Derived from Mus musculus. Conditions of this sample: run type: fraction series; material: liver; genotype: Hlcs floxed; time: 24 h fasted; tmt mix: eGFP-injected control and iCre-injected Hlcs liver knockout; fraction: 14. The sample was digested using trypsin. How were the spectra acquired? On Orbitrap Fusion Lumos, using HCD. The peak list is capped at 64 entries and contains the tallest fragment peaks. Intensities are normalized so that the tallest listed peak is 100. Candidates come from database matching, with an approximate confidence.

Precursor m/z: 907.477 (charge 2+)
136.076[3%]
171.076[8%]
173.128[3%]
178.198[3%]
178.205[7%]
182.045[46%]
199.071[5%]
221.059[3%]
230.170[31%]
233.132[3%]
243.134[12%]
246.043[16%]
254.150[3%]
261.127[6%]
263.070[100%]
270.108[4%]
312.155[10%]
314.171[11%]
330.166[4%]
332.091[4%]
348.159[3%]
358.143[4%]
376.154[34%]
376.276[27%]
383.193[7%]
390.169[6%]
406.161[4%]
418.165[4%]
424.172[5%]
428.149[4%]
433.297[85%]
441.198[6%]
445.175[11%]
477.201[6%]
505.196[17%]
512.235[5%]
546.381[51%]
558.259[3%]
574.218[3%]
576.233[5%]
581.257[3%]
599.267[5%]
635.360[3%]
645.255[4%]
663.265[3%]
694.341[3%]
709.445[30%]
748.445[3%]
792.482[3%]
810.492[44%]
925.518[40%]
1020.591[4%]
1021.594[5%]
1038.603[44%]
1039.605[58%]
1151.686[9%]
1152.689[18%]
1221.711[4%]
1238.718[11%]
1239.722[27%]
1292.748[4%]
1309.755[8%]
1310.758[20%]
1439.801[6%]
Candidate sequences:
#1 DM(+15.99)LEASILDTYLGK(+229.16) (prob. 0.99)
PTMs: oxidation on M2 and a TMT 6/10/11-plex tag on K14
Chemical formula: C77[13C]4H133N16[15N]O27S
Neutral mass: 1812.939 Da
Stretches of unproven order: D1-M2
Fragment ions:
136.076[3%] (imm(Y))
171.076[8%] (?)
173.128[3%] (?)
178.198[3%] (?)
178.205[7%] (?)
182.045[46%] (?)
199.071[5%] (b2-CH4SO)
221.059[3%] (?)
230.170[31%] (whole tag)
233.132[3%] (int(M(+15.99)L-CO))
243.134[12%] (int(LE))
246.043[16%] (?)
254.150[3%] (?)
261.127[6%] (int(M(+15.99)L))
263.070[100%] (b2)
270.108[4%] (?)
312.155[10%] (b3-CH4SO)
314.171[11%] (int(LEA))
330.166[4%] (int(LDT))
332.091[4%] (?)
348.159[3%] (a3)
358.143[4%] (b3-H2O)
376.154[34%] (b3)
376.276[27%] (y1)
383.193[7%] (?)
390.169[6%] (int(M(+15.99)LE))
406.161[4%] (?)
418.165[4%] (?)
424.172[5%] (?)
428.149[4%] (?)
433.297[85%] (y2)
441.198[6%] (b4-CH4SO)
445.175[11%] (?)
477.201[6%] (a4)
505.196[17%] (b4)
512.235[5%] (b5-CH4SO)
546.381[51%] (y3)
558.259[3%] (?)
574.218[3%] (?)
576.233[5%] (b5)
581.257[3%] (?)
599.267[5%] (b6-CH4SO)
635.360[3%] (?)
645.255[4%] (b6-H2O)
663.265[3%] (b6)
694.341[3%] (?)
709.445[30%] (y4)
748.445[3%] (?)
792.482[3%] (y5-H2O)
810.492[44%] (y5)
925.518[40%] (y6)
1020.591[4%] (y7-H2O)
1021.594[5%] (?)
1038.603[44%] (y7)
1039.605[58%] (?)
1151.686[9%] (y8)
1152.689[18%] (?)
1221.711[4%] (?)
1238.718[11%] (y9)
1239.722[27%] (?)
1292.748[4%] (?)
1309.755[8%] (y10)
1310.758[20%] (?)
1439.801[6%] (?)